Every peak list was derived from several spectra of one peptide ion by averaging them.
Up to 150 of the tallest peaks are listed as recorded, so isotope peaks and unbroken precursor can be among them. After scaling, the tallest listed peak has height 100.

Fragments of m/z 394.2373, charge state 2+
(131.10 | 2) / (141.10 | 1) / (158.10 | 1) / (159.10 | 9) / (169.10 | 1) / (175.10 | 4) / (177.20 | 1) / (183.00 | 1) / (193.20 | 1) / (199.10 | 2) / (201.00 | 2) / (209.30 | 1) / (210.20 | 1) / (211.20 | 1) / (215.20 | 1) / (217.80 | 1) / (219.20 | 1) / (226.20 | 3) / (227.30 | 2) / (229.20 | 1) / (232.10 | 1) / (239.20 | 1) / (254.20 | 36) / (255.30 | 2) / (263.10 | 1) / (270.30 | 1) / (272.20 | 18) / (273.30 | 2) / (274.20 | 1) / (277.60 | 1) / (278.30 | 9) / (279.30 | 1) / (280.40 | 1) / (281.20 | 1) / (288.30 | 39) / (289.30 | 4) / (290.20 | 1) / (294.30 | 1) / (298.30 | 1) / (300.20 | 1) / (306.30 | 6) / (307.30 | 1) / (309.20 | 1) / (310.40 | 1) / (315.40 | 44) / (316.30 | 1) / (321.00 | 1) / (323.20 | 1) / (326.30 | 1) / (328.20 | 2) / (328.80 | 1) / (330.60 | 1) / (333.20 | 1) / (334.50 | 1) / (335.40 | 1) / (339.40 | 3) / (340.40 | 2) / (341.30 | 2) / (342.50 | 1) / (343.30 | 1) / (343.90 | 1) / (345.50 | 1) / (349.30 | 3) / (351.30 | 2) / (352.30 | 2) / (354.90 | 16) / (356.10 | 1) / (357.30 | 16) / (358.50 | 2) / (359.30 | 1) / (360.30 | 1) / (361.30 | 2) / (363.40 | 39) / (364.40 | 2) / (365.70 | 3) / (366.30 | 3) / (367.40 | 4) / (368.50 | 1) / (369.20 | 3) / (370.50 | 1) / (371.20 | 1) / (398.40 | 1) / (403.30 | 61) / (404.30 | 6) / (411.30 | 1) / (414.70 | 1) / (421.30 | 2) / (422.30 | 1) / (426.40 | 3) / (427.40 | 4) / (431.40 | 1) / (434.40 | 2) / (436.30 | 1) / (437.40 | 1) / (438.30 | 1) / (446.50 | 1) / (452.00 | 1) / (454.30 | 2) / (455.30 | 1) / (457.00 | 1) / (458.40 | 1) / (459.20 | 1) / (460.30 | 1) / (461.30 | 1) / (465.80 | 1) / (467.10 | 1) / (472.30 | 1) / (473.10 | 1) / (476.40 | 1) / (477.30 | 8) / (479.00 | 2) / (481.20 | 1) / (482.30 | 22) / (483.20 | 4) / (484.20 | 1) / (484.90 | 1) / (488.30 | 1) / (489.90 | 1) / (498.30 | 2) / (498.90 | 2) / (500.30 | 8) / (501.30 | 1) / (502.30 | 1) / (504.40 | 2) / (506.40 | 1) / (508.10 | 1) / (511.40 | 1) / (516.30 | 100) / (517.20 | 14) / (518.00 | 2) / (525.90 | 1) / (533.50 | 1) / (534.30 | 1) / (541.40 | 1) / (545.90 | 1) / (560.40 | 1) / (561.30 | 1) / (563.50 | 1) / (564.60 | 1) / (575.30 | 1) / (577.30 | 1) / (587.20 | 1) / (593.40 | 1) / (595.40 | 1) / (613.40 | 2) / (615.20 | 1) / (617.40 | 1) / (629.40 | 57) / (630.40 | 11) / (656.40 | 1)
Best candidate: GTLIDLR
Probability: 99%
PTMs: none
Share of listed intensity explained: 66%
Protein match: Bifunctional uridylyltransferase/uridylyl-removing enzyme (glnD, P27249)
Residues: 358-364
Protein's organism: Escherichia coli
Stretches of unproven order: none
Peaks accounted for: 131.10 (a2) | 159.10 (b2) | 175.10 (y1) | 254.20 (b3-H2O) | 272.20 (b3) | 288.30 (y2) | 315.40 (y5(2+)) | 365.70 (y6(2+)) | 367.40 (b4-H2O) | 368.50 (b4-H2O iso1) | 403.30 (y3) | 404.30 (y3 iso1) | 482.30 (b5-H2O) | 483.20 (b5-H2O iso1) | 498.30 (y4-H2O) | 500.30 (b5) | 501.30 (b5 iso1) | 516.30 (y4) | 517.20 (y4 iso1) | 613.40 (b6) | 629.40 (y5) | 630.40 (y5 iso1)

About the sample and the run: The sample comes from Escherichia coli. Precursor fragmentation: CID. Fragment masses are of low resolution, good to about 0.5 m/z.